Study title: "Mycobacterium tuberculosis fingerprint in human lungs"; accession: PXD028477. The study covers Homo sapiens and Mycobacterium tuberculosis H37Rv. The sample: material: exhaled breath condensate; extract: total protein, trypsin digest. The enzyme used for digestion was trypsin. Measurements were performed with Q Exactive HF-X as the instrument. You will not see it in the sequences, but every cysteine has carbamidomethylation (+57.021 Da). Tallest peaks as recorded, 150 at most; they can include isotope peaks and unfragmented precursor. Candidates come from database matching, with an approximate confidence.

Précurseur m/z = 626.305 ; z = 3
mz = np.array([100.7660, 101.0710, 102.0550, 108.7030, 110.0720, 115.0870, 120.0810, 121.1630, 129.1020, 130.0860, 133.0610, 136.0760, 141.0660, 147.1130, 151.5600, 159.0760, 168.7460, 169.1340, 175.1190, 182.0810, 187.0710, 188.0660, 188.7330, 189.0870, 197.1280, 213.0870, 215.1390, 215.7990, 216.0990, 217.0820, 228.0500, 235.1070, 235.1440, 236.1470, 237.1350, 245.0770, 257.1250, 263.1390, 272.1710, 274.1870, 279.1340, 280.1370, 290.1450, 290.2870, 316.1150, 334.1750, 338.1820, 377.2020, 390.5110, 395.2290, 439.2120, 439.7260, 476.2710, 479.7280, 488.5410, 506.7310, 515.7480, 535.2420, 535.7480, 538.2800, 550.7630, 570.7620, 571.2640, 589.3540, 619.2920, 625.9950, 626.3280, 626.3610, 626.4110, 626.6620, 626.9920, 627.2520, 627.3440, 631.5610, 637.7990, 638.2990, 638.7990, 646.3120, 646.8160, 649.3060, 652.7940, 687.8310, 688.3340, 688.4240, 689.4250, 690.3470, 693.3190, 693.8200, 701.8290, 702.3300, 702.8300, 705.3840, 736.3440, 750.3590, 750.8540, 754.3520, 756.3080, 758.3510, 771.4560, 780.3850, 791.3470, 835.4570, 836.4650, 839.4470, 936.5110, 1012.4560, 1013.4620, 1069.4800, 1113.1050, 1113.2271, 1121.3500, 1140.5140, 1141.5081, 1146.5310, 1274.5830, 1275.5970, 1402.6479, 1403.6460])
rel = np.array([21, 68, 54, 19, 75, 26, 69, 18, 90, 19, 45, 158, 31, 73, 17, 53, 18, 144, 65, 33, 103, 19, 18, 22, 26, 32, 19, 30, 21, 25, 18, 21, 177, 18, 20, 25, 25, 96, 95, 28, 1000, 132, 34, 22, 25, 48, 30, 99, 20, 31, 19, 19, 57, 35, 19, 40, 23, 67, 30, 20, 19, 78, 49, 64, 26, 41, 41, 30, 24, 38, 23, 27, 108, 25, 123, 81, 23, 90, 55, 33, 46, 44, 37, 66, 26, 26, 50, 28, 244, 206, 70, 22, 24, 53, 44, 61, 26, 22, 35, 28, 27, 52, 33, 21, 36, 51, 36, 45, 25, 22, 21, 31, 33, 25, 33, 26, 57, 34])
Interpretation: VYAGPEHPHSAQQPVPY
P(correct): 99%
Close rivals: none close
PTMs: none; Calculated mass: 1875.8904 Da; Intensity explained: 52%; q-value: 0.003; Protein match: Large ribosomal subunit protein uL13 (rplM, P9WHE1); Residues: 124-140; Observed mass: 1875.893 Da; Peptide ends: one end was not made by the enzyme
Fragment assignments:
101.07 → imm(Q)
102.06 → imm(E)
110.07 → imm(H)
136.08 → imm(Y)
141.07 → internal-SA-H2O
159.08 → internal-SA
169.13 → internal-PV-CO
182.08 → y1+
197.13 → internal-PV
235.11 → internal-YA
235.14 → a2+
236.15 → a2+ iso1
257.13 → internal-QQ
263.14 → b2+
279.13 → y2+
280.14 → y2+ iso1
334.18 → b3+
637.80 → b12++
638.30 → b12++ iso1
638.80 → b12++ iso2
649.31 → internal-PHSAQQ
693.32 → b13-NH3++
693.82 → b13-NH3++ iso1
701.83 → b13++
702.33 → b13++ iso1
702.83 → b13++ iso2
736.34 → b7-H2O+
750.36 → b14++
750.85 → b14++ iso1
754.35 → b7+
1146.53 → b11+
1274.58 → b12+
1275.60 → b12+ iso1
1402.65 → b13+
1403.65 → b13+ iso1